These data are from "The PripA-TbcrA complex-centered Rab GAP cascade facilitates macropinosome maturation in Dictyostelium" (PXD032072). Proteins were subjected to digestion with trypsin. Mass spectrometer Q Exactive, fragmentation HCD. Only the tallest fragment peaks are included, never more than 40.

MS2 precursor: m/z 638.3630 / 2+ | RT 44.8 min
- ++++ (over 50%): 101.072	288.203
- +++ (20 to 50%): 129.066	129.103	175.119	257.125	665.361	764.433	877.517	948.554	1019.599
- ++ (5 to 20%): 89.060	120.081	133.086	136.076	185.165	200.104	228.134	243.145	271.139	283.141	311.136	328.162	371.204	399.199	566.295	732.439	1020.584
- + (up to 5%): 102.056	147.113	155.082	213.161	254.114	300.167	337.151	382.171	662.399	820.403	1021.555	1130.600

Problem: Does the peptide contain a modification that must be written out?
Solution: No, nothing to report.

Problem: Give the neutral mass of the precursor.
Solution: Computed: 1274.711 Da. Method: (m/z − 1.00728) × 2.

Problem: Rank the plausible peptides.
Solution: GAQAAIVVYDIR, 99%

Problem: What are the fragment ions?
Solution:
101.072 a2
129.066 b2
136.076 imm Y
175.119 y1
185.165 int. IV-CO
200.104 int. AQ
213.161 int. IV
257.125 b3
271.139 int. AQA
288.203 y2
300.167 a4
311.136 b4-NH3
328.162 b4
371.204 a5
382.171 b5-NH3
399.199 b5
566.295 y4
665.361 y5
764.433 y6
877.517 y7
948.554 y8
1019.599 y9

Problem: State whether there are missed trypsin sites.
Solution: None present.